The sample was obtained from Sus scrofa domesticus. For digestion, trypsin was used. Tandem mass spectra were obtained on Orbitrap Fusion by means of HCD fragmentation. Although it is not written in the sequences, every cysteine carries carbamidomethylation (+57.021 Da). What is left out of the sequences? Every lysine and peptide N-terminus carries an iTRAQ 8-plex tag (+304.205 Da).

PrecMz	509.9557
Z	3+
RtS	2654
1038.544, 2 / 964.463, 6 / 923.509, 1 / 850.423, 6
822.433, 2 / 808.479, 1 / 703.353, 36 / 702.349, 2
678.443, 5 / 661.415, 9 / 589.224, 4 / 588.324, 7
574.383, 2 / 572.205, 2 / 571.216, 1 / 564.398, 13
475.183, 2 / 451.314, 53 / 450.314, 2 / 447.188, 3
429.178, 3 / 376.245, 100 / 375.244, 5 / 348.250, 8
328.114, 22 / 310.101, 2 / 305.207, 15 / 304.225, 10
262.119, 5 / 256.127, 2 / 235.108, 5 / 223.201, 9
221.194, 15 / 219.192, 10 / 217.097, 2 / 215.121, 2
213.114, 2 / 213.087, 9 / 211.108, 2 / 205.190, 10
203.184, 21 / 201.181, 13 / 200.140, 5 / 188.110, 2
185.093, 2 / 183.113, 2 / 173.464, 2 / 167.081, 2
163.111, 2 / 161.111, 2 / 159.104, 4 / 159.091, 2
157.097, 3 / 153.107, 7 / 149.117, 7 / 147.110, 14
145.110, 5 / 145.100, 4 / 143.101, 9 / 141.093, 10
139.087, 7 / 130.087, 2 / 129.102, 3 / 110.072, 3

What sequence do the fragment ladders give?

The precursor's neutral mass is 1526.845 Da, given m/z 509.9557 and charge 3+.

Stepping through the y ions from the C-terminus, beginning from water plus a proton (19.018):
y1 451.314: +432.296 = K(+304.21)
y2 564.398: +113.084 = L/I
y3 678.443: +114.045 = N
The last y ion falls 849.41 short of MH+, which corresponds to unidentified residues

b ladder, starting at 1.007 for a proton, read from the N-terminus:
b1 376.245: +375.238 = A with the terminal +304.21
b3 588.324: +212.079 = a gap that may be D + P (this step gives no order)
b4 703.353: +115.029 = D
b5 850.423: +147.070 = F
b6 964.463: +114.040 = N
Last b ion to MH+ minus water: 545.38 = a gap that may be K(+304.21) + L/I (this step gives no order)

Sequence with mass gaps: A<212.079>DFNLK. L = Leu or Ile.

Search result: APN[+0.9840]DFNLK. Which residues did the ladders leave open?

212.079: PN[+0.9840], 212.080 by calculation
Its calculated mass is 1526.855 Da, and the precursor gives 1526.845.

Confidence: fairly confident, 95%
Fragment annotation: internal PN[+0.9840]-CO (185.093), internal PN[+0.9840] (213.087), internal FN (262.119), internal PN[+0.9840]D (328.114), a1 (348.250), b1 (376.245), y1 (451.314), y2 (564.398), b3 (588.324), internal PN[+0.9840]DFN (589.224), y3-NH3 (661.415), y3 (678.443), b4 (703.353), y4-NH3 (808.479), b5 (850.423), y5-NH3 (923.509), b6 (964.463), y6-NH3 (1038.544)